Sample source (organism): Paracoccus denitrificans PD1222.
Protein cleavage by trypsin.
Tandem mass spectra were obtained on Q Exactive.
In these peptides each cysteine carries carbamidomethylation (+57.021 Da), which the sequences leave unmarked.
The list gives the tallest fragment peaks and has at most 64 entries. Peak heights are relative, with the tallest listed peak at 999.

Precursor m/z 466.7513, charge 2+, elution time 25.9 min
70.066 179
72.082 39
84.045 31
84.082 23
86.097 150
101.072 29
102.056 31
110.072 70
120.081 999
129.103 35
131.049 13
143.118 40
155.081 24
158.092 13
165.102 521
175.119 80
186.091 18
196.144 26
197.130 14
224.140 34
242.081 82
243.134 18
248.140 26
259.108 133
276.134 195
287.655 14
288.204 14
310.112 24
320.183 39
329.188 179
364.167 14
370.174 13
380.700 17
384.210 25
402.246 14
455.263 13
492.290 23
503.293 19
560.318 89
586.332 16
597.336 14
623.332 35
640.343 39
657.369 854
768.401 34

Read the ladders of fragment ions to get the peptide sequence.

The precursor, m/z 466.7513 with charge state 2+, has neutral mass 931.488 Da.

y-ion ladder, read starting at the C-terminus, from H2O plus a proton (19.018):
y1 175.119: +156.101 = R
y2 288.204: +113.085 = L/I
y3 402.246: +114.042 = N
y4 503.293: +101.047 = T
y5 560.318: +57.025 = G
y6 657.369: +97.051 = P
Interval from the last y ion to the full peptide (MH+): 275.13 = possibly F + Q, or K + M(+15.99)

Putting the steps together: [275.13 Da]PGTNLR. This is not a full sequence. Each L may be isoleucine.

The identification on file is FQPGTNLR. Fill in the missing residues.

275.13 = FQ (calculated 275.127)
Calculated mass 931.488 Da; observed 931.488 Da.

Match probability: 0.99
Matched peaks:
ion	m/z
Imm-P	70.066
Imm-Q-17	84.045
Imm-L/I	86.097
Imm-Q	101.072
Imm-F	120.081
internal PG	155.081
y1-17	158.092
y1	175.119
a2	248.140
b2-17	259.108
b2	276.134
y2	288.204
y6-18^2+	320.183
y6^2+	329.188
internal PGTN	370.174
y7-18^2+	384.210
y3	402.246
y4	503.293
y5	560.318
y6-17	640.343
y6	657.369
y7-17	768.401